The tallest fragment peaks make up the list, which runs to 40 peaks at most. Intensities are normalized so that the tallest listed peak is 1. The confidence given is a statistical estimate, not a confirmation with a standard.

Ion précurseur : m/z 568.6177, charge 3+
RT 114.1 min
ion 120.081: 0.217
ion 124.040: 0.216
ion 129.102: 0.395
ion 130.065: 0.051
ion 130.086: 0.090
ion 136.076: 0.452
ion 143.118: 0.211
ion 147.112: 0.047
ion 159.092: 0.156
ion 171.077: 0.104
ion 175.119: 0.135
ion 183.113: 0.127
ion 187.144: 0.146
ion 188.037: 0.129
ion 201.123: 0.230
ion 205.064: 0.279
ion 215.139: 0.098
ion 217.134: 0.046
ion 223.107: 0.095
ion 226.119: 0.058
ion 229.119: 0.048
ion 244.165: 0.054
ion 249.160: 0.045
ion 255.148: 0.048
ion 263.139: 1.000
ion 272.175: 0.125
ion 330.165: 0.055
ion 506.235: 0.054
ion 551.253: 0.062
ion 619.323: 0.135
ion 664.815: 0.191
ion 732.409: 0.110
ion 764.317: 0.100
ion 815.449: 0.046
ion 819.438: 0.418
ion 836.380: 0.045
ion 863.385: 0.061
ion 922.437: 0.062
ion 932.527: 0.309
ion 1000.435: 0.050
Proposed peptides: {"YDKNQDVHTINLPF": 0.90}
Formula: C77H114N20O24
Monoisotopic mass: 1702.8315 Da
Precursor error: -0.1 ppm
Matched intensity: 34%
Bond coverage: 6 of 13
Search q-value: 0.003
Neutral mass: 1702.831 Da
Cleavage: one end was not made by the enzyme
Residues whose order the peaks leave open: Y1-D6, I10-N11, P13-F14
Explained peaks: 120.081 (Imm-F); 136.076 (Imm-Y); 263.139 (y(2)); 551.253 (b(9)++); 664.815 (b(11)++); 764.317 (b(6)); 863.385 (b(7)); 1000.435 (b(8))

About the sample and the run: Cleaved with trypsin. MS used: Q Exactive Plus.